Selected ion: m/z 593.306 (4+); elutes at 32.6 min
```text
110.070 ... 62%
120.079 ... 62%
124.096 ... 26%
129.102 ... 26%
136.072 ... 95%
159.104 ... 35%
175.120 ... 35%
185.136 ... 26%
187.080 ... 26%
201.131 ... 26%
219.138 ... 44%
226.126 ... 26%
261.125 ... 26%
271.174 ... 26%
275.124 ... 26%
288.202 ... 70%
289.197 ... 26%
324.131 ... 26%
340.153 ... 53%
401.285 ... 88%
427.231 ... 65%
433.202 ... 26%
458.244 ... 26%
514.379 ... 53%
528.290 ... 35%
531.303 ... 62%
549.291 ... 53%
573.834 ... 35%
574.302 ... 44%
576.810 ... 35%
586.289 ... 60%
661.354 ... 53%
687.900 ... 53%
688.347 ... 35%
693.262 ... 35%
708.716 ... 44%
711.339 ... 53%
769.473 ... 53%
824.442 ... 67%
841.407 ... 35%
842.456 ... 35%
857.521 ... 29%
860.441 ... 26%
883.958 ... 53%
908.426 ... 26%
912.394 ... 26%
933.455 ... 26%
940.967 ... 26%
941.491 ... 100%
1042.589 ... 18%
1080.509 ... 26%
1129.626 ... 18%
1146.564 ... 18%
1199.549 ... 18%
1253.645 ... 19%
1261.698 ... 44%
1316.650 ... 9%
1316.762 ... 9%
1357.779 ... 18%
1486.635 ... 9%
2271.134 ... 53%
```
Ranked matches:
1. VFDKNGDGYIDREEFALIIR (near certain)
PTMs: none
Calculated mass: 2369.2016 Da
Bonds covered: 10 of 19
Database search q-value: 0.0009
Source protein: Troponin C, skeletal muscle (tnnc2.2, A0A8C4NRD4)
Location: 102-121
Order not shown by the fragments: F2-K4, G6-Y9, R12-A16
Explained peaks: [(120.08, "Imm-F"), (175.12, "y_1+"), (271.17, "y_2-NH3+"), (288.20, "y_2+"), (401.29, "y_3+"), (514.38, "y_4+"), (573.83, "y_9++"), (586.29, "b_5-H2O+"), (687.90, "y_11++"), (883.96, "y_15++"), (940.97, "y_16++"), (1129.63, "y_9-NH3+"), (1261.70, "y_10+"), (2271.13, "y_19+")]

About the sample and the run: Organism(s): Dicentrarchus labrax. Experimental condition: run type: pooled QC. The digestion used trypsin. Instrument: TripleTOF 5600.